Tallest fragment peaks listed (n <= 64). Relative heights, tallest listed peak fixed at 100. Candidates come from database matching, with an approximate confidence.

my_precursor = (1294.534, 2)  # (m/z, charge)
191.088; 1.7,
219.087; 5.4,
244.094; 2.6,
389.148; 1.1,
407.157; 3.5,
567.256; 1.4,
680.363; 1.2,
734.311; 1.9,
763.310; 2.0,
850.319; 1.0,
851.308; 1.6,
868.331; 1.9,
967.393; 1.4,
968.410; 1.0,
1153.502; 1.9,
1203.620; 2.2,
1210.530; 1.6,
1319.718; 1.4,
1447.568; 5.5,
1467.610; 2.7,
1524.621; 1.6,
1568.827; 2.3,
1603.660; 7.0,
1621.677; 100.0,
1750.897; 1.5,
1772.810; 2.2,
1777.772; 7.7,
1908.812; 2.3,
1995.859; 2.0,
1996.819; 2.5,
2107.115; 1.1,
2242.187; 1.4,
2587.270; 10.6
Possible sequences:
- ENYWSMGVPGPC(cam)GPC(cam)SEINYDR - 0.99
Mods: carbamidomethylation on C12 and carbamidomethylation on C15 | Matched intensity: 77% | Cleavages seen: 12 of 21 | Source protein: Alanine--tRNA ligase (alaS2, A0ABY3ZA84) | Residues: 157-178 | Observed mass: 2587.053 Da
What each peak is: 244.094 b2; 389.148 b3-18; 407.157 b3; 567.256 y4; 734.311 y12^2; 850.319 b7-18; 851.308 b7-17; 868.331 b7; 967.393 b8; 1153.502 y9; 1210.530 y10; 1467.610 y12; 1524.621 y13; 1603.660 y14-18; 1621.677 y14; 1777.772 y16; 1908.812 y17; 1995.859 y18

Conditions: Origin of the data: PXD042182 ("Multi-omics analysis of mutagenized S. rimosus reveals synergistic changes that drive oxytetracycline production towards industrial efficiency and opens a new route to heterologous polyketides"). Sample from Streptomyces rimosus subsp. rimosus. Sample details: material: cells. Proteins were subjected to digestion with trypsin. The mass spectrometer used for acquisition was Q Exactive HF. The software merged each recognised isotope cluster into one peak at charge 1.